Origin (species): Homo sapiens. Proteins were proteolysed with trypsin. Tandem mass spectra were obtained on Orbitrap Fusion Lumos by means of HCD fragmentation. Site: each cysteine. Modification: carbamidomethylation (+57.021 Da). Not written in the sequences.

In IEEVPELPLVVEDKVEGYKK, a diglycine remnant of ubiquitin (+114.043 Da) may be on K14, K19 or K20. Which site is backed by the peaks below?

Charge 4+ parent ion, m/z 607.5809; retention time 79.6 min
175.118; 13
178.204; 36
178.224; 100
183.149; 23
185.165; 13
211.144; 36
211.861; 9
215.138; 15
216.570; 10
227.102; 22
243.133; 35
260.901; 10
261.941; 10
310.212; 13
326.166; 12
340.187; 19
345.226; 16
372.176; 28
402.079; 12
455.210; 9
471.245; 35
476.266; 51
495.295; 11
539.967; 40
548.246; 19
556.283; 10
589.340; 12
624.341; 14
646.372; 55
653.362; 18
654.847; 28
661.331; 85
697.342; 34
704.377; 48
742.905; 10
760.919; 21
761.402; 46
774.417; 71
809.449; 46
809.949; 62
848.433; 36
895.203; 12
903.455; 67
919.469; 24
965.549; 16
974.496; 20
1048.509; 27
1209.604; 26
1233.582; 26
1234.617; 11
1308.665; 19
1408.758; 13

With the modification at K14, the peptide reads IEEVPELPLVVEDK(gg)VEGYKK. Fits K14, not K19: y4 at 495.295 and y5 at 624.341. What is seen for y4 at 495.295 and y5 at 624.341 fits K14 and does not fit K20.

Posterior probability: 0.95
Fragment assignments: y4 495.295, y5 +E 624.341, y7 +K(gg)V 965.549, y9 +ED 1209.604, y10 +V 1308.665, y10++ 654.847, y11++ +V 704.377, y12++ +L 760.919, y13++ +P 809.449, y13+++ 539.967, b2 +IE 243.133, b3 +E 372.176, b4 +V 471.245, b6 +PE 697.342, a2 215.138, internal PLV 310.212, internal PEL 340.187, internal EEVP 455.210, y13++ M+1 809.949
Apparently also in the isolation window: RFDEILEASDGIMVAR, charge 3, m/z 607.98; its peaks: y1 175.118, y3 345.226, y4 476.266, b4 548.246, y6 646.372, b5 661.331, y7 761.402, b6 774.417, y8 848.433, b7 903.455, y9 919.469, b8 974.496, y10 1048.509, b11 1233.582